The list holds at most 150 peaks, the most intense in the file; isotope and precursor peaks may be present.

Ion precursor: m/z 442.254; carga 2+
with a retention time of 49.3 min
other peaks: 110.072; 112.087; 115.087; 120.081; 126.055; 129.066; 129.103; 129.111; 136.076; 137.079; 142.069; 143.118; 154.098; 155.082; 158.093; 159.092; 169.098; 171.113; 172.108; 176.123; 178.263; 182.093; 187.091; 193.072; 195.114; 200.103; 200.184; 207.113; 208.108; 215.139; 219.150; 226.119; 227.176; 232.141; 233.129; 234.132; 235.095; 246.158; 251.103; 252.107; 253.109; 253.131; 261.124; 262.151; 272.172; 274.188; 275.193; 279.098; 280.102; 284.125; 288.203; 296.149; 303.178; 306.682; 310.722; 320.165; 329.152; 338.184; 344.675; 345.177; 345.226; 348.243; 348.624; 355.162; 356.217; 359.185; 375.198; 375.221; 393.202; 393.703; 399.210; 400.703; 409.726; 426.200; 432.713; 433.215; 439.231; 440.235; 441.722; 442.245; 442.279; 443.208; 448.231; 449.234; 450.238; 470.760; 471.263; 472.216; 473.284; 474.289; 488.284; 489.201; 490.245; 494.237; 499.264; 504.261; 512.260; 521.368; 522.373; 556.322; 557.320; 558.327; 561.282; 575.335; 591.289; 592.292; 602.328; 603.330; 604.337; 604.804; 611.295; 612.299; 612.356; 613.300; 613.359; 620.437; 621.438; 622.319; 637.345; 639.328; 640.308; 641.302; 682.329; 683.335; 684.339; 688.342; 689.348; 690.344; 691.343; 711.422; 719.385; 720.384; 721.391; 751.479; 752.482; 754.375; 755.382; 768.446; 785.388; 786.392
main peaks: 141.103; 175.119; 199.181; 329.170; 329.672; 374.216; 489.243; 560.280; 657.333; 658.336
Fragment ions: y1 175.12; y2 232.14; y3 303.18; y4 374.22; y5 489.24; y6 560.28; y7 657.33; y7^2 329.17; b2 227.18; y1-NH3 158.09; y5-NH3 472.22; y7-H2O 639.33; y7-NH3 640.31; y7-H2O^2 320.17; a2 199.18; AG internal 129.07; PA-CO internal 141.10; PA internal 169.10; AAG internal 200.10; PAD internal 284.13; PADA internal 355.16; PADAA internal 426.20; immonium R-NH3 112.09; y1 13C 176.12; a2 13C 200.18; y7^2 13C 329.67; y4 13C 375.22; y5 13C 490.25; y6 13C 561.28; y7 13C 658.34
Proposed sequence: LIPADAAGR
Estimated confidence: confident, 99%
Elemental formula: C38H66N12O12; Monoisotopic mass: 882.4923 Da; Explained intensity: 61%; Cleavages seen: 7 of 8; Source protein: Glutathione S-transferase protein (gstch3, Q2KC00); Residues the ladder does not order: none

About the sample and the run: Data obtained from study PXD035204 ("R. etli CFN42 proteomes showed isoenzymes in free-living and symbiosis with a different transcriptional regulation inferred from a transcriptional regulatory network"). Sample: Rhizobium etli CFN 42. Digestion: trypsin. Note that the data were acquired on LTQ with HCD fragmentation.